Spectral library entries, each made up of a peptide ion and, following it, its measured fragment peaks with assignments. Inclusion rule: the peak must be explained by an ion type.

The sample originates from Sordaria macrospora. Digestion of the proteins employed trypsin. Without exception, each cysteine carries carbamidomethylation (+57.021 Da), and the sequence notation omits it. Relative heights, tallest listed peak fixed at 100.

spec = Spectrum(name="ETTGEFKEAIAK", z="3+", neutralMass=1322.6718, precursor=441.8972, mass=[992.547,1093.587,806.476,129.102,147.113,531.313,218.149,130.086,659.407,917.507,102.055,402.271,120.081,213.087,187.072,276.170,288.118,974.528,203.102,513.306,200.139,331.234,538.291], rel=[100,65,65,64,37,35,34,24,21,20,17,17,16,14,14,12,12,9,8,8,8,8,6], ann=["y9","y10","y7","y1-H2O","y1","y5","y2","y1-NH3","y6","y8-H2O","a1","y4","immonium F","b2-H2O","int(GE)","int(FK)","int(TGE)","y9-H2O","a2","y5-H2O","y2-H2O","y3","y10-H2O++"])
Estimated confidence: very high, 99%

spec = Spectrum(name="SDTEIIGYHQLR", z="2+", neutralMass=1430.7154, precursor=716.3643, mass=[773.404,886.488,433.156,999.568,415.145,553.319,231.097,286.102,546.241,1128.614,304.114,203.066,528.227,344.180,416.260,175.119,518.248,213.086,756.376,288.203,203.102,405.159,175.071,443.747,346.125,328.114,486.209], rel=[100,83,30,28,27,14,14,12,12,11,10,8,8,6,6,6,5,5,4,4,3,3,3,2,2,1,1], ann=["y6","y7","b4","y8","b4-H2O","y4","int(TE)","b3-H2O","b5","y9","b3","b2","b5-H2O","int(TEI)","y3","y1","a5","int(TE-H2O)","y6-NH3","y2","int(TE-CO)","a4","a2","y7++","int(DTE)","int(DTE-H2O)","int(GYHQ)"])
Estimated confidence: very high, 99%